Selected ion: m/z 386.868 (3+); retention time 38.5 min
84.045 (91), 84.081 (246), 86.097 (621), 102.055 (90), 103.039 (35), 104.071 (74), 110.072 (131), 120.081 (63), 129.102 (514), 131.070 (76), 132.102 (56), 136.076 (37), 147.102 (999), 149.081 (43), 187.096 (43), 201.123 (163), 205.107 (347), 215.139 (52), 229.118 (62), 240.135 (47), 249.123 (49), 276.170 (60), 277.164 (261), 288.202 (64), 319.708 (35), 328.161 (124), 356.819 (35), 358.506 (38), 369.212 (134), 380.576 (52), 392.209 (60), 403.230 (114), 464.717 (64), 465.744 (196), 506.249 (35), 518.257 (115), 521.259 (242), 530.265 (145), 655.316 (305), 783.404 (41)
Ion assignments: immonium E-H2O = 84.045; immonium K-NH3 = 84.081; immonium L/I = 86.097; immonium E = 102.055; immonium H = 110.072; immonium F = 120.081; y1 = 132.102; a2 = 201.123; b2 = 229.118; int FK = 276.170; y2 = 288.202; y5²⁺ = 328.161; y6²⁺ = 392.209; y3 = 403.230; y7²⁺ = 465.744; y4 = 518.257; y8-H2O²⁺ = 521.259; y8²⁺ = 530.265; y5 = 655.316; y6 = 783.404
Best hit: VEFKHDDRL 99%
PTMs: none
Elemental formula: C51H79N15O16
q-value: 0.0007
Source protein: Protein transport protein Sec24C (SEC24C, P53992)
Species: Homo sapiens
Precursor neutral mass: 1157.582 Da

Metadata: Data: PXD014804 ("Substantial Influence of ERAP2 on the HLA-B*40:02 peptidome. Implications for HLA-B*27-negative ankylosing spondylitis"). The sample was taken from Homo sapiens. The study asks how the aminopeptidase ERAP2 shapes the peptide repertoire presented by HLA-B*40:02, an MHC class I allele linked to ankylosing spondylitis. HLA-B*40:02-bound peptides from wild-type and CRISPR ERAP2-knockout C1R-B*40:02 transfectant cells were compared by label-free quantitative LC-MS/MS, with three independent preparations per cell line. Sample details: strain: HMy2.C1R transfected with HLA-B*40:02; material: B lymphoblastoid cells; extract: HLA class I-bound peptides (W6/32 immunoaffinity, acid elution). No digest: the peptides were measured without adding a protease. Mass spectrometer: Q Exactive. Fragmentation method: HCD.